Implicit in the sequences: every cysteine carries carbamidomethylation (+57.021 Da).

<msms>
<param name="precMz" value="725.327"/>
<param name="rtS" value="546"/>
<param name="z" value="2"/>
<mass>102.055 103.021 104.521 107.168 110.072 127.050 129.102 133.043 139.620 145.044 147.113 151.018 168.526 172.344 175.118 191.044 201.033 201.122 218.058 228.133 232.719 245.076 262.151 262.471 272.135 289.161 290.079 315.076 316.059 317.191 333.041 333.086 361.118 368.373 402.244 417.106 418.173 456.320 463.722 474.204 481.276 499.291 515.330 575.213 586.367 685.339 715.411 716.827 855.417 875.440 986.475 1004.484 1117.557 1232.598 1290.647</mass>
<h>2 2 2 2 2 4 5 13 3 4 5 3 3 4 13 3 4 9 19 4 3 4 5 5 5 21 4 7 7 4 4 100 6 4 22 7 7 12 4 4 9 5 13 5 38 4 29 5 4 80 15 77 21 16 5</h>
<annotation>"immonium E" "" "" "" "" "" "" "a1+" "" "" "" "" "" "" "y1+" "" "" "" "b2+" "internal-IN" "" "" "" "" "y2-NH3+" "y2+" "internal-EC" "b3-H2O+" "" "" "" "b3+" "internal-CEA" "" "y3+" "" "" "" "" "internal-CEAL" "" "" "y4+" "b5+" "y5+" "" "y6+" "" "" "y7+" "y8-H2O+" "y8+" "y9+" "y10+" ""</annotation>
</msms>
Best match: CGDLECEALINR (prob. 99%)
PTMs: only the fixed ones | Chemical formula: C57H96N18O22S2 | Monoisotopic mass: 1448.6388 Da | Share of listed intensity explained: 77% | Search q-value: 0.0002 | Measured neutral mass: 1448.639 Da | Order not fixed by the main ion series: C1-G2

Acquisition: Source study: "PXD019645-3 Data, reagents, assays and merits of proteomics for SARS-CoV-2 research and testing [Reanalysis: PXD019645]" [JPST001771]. Experimental condition: material: cells. Proteolytic enzyme: trypsin. Instrument of acquisition: Orbitrap Fusion Lumos.